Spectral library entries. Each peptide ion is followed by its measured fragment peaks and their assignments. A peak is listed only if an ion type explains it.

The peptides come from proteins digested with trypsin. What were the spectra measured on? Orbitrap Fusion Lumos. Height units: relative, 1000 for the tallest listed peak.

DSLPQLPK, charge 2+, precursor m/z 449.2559
Masse 129.102, Int. 59 (y1-H2O)
Masse 130.086, Int. 20 (y1-NH3)
Masse 147.112, Int. 61 (y1)
Masse 175.071, Int. 175 (a2)
Masse 185.056, Int. 66 (b2-H2O)
Masse 198.125, Int. 28 (int. PQ-CO)
Masse 203.066, Int. 179 (b2)
Masse 226.118, Int. 440 (int. PQ)
Masse 226.155, Int. 36 (y2-H2O)
Masse 244.165, Int. 289 (y2)
Masse 283.170, Int. 18 (y5-NH3^2)
Masse 298.140, Int. 104 (b3-H2O)
Masse 339.202, Int. 463 (int. LPQ)
Masse 357.250, Int. 164 (y3)
Masse 452.287, Int. 24 (int. LPQL)
Masse 468.281, Int. 21 (y4-NH3)
Masse 485.308, Int. 40 (y4)
Masse 582.359, Int. 1000 (y5)
Masse 695.445, Int. 79 (y6)
Match confidence: firm, 99%

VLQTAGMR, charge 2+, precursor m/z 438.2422
Masse 101.071, Int. 141 (immonium Q)
Masse 104.053, Int. 22 (immonium M)
Masse 112.087, Int. 16 (immonium R-NH3)
Masse 158.092, Int. 51 (y1-NH3)
Masse 161.074, Int. 13 (int. GM-CO)
Masse 175.119, Int. 174 (y1)
Masse 185.164, Int. 647 (a2)
Masse 189.069, Int. 12 (int. GM)
Masse 212.103, Int. 36 (int. QT-H2O)
Masse 213.159, Int. 127 (b2)
Masse 217.612, Int. 18 (y4^2)
Masse 230.113, Int. 47 (int. QT)
Masse 242.149, Int. 73 (int. LQ)
Masse 289.132, Int. 20 (y2-NH3)
Masse 306.159, Int. 29 (y2)
Masse 341.217, Int. 90 (b3)
Masse 346.152, Int. 58 (y3-NH3)
Masse 363.179, Int. 195 (y3)
Masse 379.702, Int. 41 (y7-H2O^2)
Masse 417.189, Int. 41 (y4-NH3)
Masse 434.216, Int. 267 (y4)
Masse 517.253, Int. 33 (y5-H2O)
Masse 518.241, Int. 29 (y5-NH3)
Masse 535.264, Int. 717 (y5)
Masse 645.312, Int. 447 (y6-H2O)
Masse 646.298, Int. 299 (y6-NH3)
Masse 663.322, Int. 1000 (y6)
Masse 758.390, Int. 34 (y7-H2O)
Masse 776.407, Int. 228 (y7)
Match confidence: firm, 99%

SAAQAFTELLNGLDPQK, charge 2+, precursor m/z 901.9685
Masse 101.071, Int. 136 (immonium Q)
Masse 120.080, Int. 191 (immonium F)
Masse 129.101, Int. 61 (y1-H2O)
Masse 131.081, Int. 89 (a2)
Masse 159.076, Int. 193 (b2)
Masse 200.103, Int. 332 (int. AQ)
Masse 212.102, Int. 78 (b3-H2O)
Masse 226.117, Int. 272 (int. PQ)
Masse 230.112, Int. 188 (b3)
Masse 258.142, Int. 95 (y2-NH3)
Masse 271.140, Int. 76 (int. AAQ)
Masse 341.146, Int. 81 (b4-NH3)
Masse 358.171, Int. 143 (b4)
Masse 372.223, Int. 1000 (y3)
Masse 400.183, Int. 82 (int. NGLD)
Masse 411.200, Int. 94 (b5-H2O)
Masse 429.210, Int. 136 (b5)
Masse 449.201, Int. 64 (int. AFTE)
Masse 487.252, Int. 208 (y4)
Masse 657.354, Int. 111 (y6)
Masse 771.400, Int. 231 (y7)
Masse 884.478, Int. 186 (y8)
Masse 997.563, Int. 303 (y9)
Masse 1126.600, Int. 138 (y10)
Masse 1227.659, Int. 208 (y11)
Masse 1374.728, Int. 303 (y12)
Masse 1445.741, Int. 92 (y13)
Match confidence: firm, 99%

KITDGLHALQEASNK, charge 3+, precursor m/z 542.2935
Masse 110.071, Int. 341 (immonium H)
Masse 129.102, Int. 1000 (y1-H2O)
Masse 130.086, Int. 70 (y1-NH3)
Masse 147.113, Int. 150 (y1)
Masse 214.191, Int. 40 (a2)
Masse 225.159, Int. 46 (b2-NH3)
Masse 242.186, Int. 57 (b2)
Masse 244.129, Int. 57 (y2-NH3)
Masse 261.155, Int. 134 (y2)
Masse 274.103, Int. 82 (int. TDG)
Masse 348.187, Int. 145 (y3)
Masse 387.186, Int. 68 (int. ITDG)
Masse 418.734, Int. 158 (b8^2)
Masse 419.227, Int. 209 (y4)
Masse 458.261, Int. 48 (b4)
Masse 548.267, Int. 141 (y5)
Masse 600.374, Int. 64 (a6)
Masse 611.341, Int. 57 (b6-NH3)
Masse 628.365, Int. 196 (b6)
Masse 658.316, Int. 40 (y6-H2O)
Masse 659.299, Int. 112 (y6-NH3)
Masse 676.324, Int. 205 (y6)
Masse 737.430, Int. 117 (a7)
Masse 748.398, Int. 162 (b7-NH3)
Masse 765.424, Int. 453 (b7)
Masse 789.409, Int. 347 (y7)
Masse 819.435, Int. 95 (b8-NH3)
Masse 860.445, Int. 441 (y8)
Masse 949.547, Int. 64 (b9)
Masse 997.504, Int. 537 (y9)
Masse 1077.602, Int. 106 (b10)
Masse 1167.608, Int. 275 (y11)
Masse 1206.647, Int. 124 (b11)
Masse 1277.686, Int. 83 (b12)
Masse 1282.639, Int. 119 (y12)
Masse 1365.671, Int. 150 (y13-H2O)
Masse 1383.684, Int. 935 (y13)
Masse 1461.743, Int. 40 (b14-NH3)
Masse 1478.753, Int. 126 (b14)
Masse 1496.768, Int. 565 (y14)
Masse 1624.868, Int. 562 (prec)
Match confidence: firm, 99%